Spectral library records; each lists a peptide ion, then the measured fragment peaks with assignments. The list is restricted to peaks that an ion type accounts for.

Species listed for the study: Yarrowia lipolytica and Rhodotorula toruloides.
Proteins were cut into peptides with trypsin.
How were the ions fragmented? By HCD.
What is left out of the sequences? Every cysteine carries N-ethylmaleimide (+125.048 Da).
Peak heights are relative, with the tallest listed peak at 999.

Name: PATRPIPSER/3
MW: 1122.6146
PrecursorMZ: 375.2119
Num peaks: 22
112.086 21 imm. R-NH3
141.101 74 a2
158.092 27 y1-NH3
169.096 28 b2
175.118 159 y1
213.625 36 b4²⁺
262.151 40 b5²⁺
318.693 22 b6²⁺
329.192 57 internal ATR
391.194 43 y3
409.218 29 b4-NH3
419.232 22 y7-NH3²⁺
426.245 32 b4
427.745 24 y7²⁺
471.220 52 y4-NH3
478.269 224 y8²⁺
488.246 259 y4
504.782 70 y9-H2O²⁺
513.787 999 y9²⁺
608.386 31 a6
636.381 29 b6
698.382 226 y6
Confidence in the match: very strong